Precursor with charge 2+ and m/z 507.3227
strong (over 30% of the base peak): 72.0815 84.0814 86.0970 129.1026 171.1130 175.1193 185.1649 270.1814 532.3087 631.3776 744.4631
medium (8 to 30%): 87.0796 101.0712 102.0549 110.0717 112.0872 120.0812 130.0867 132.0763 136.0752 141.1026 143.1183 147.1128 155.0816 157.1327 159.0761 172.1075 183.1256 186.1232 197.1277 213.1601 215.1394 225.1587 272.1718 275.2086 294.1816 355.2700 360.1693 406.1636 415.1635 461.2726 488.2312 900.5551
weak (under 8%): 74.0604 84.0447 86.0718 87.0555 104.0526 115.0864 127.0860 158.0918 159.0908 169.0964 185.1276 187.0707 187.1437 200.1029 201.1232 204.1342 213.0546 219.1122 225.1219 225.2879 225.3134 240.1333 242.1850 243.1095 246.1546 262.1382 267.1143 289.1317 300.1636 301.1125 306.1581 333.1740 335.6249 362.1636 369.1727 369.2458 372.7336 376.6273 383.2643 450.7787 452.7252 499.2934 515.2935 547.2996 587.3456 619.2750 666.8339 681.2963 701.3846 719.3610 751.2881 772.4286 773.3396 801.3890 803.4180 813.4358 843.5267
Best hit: LGVLVAGEKK (99%)
Elemental formula: C46H84N12O13
Monoisotopic mass: 1012.6281 Da
Precursor error: +2.7 ppm
Explained intensity: 48%
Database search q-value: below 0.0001
Neutral mass: 1012.631 Da
Order not fixed by the main ion series: G7-E8
Marked peaks:
86.0970 immonium L/I
72.0815 immonium V
129.1026 y1-H2O
270.1814 b3
84.0814 immonium K-NH3
631.3776 y6
532.3087 y5
744.4631 y7
171.1130 b2
147.1128 y1
275.2086 y2
461.2726 y4
130.0867 y1-NH3
900.5551 y9
143.1183 a2
355.2700 a4
102.0549 immonium E
383.2643 b4
84.0447 immonium E-H2O
450.7787 y9++
372.7336 y7++
242.1850 a3
843.5267 y8

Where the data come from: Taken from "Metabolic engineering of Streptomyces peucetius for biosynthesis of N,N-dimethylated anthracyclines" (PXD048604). Organism: Streptomyces peucetius subsp. caesius. Peptides were generated by digestion with trypsin. Data were collected with HCD fragmentation on Q Exactive HF.